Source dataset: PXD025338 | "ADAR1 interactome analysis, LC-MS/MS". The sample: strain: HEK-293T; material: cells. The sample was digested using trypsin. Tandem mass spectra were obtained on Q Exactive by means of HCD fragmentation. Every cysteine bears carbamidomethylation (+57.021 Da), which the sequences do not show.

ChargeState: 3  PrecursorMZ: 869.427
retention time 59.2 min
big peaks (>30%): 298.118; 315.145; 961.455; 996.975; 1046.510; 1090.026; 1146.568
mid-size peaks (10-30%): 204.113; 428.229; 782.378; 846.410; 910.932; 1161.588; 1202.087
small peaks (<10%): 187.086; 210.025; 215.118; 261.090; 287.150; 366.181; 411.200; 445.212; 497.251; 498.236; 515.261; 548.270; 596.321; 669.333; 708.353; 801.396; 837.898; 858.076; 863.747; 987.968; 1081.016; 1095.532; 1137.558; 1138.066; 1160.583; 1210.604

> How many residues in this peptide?
A total of 23 residues.

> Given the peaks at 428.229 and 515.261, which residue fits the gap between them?
Difference 87.032, in line with serine (S) (residue mass 87.032).

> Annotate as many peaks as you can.
287.150: a2; 298.118: b2-NH3; 315.145: b2; 411.200: b3-NH3; 428.229: b3; 497.251: b4-H2O; 498.236: b4-NH3; 515.261: b4; 548.270: y10++; 596.321: b5-H2O; 669.333: y12++; 782.378: y14++; 837.898: y15-NH3++; 846.410: y15++; 863.747: precursor-NH3+++; 910.932: y16++; 961.455: y17++; 987.968: y18-H2O++; 996.975: y18++; 1046.510: y19++; 1081.016: y20-H2O++; 1090.026: y20++; 1095.532: y10; 1137.558: y21-H2O++; 1138.066: y21-H2O++ isotope; 1146.568: y21++; 1202.087: y22-NH3++; 1210.604: y22++

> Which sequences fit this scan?
- WQLSVATEQPELEGPREGYGGFR | high, 99%

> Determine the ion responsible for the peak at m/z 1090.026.
Ion y20++ is the peak at m/z 1090.026: the last 20 residues (SVATEQPELEGPREGYGGFR), charge 2+.

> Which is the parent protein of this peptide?
Nucleolar RNA helicase 2 (DDX21, Q9NR30), residues 703 to 725.

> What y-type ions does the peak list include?
y10, y12, y14, y15, y16, y17, y18, y19, y20, y21 and y22.